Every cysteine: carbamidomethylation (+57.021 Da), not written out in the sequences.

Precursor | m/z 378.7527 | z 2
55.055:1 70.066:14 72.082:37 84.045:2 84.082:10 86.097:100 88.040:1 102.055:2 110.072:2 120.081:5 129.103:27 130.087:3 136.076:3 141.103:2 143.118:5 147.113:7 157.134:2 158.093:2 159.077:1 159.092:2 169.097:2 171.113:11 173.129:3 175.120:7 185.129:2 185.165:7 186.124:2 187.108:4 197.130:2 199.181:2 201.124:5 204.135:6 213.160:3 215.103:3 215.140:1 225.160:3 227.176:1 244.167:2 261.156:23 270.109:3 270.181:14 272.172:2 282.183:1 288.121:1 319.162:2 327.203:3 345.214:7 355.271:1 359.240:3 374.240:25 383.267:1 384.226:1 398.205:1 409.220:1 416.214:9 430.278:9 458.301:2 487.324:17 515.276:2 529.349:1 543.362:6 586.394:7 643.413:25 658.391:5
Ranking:
1. LGVILGGK (confidence 0.99)
Elemental formula: C35H65N9O9; Protein: Peptidase A1 domain-containing protein (SMACR_08716, A0A8S8ZJ21); Residues: 513-520; Observed mass: 755.491 Da; Order taken from the database: none
Ions assigned:
- imm(L/I), 86.097
- imm(V), 72.082
- y1-H2O, 129.103
- y4, 374.240
- y7, 643.413
- y3, 261.156
- y5, 487.324
- b3, 270.181
- b2, 171.113
- imm(K-NH3), 84.082
- y1, 147.113
- VI-CO internal, 185.165
- y6, 586.394
- y2, 204.135
- a2, 143.118
- y2-NH3, 187.108
- VI internal, 213.160
- y1-NH3, 130.087
- IL-CO internal, 199.181
- y5 2+, 244.167
- y2-H2O, 186.124
- a4, 355.271
- IL internal, 227.176
- b4, 383.267

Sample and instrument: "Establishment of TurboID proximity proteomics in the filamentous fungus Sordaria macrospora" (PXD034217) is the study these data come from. Biological source: Sordaria macrospora. Recorded for this sample: material: mycelium; medium: Sordaria Westergaard's medium with 50 nM biotin and 40 mg/L arginine; time: 4 days growth; treatment: biotin boost 10 µM, 30 min; extract: biotin affinity purification (Strep-Tactin). The protease here was trypsin. Note that the instrument was Q Exactive HF. Multiply charged fragments may be listed at their singly charged m/z, since the data were charge-deconvoluted.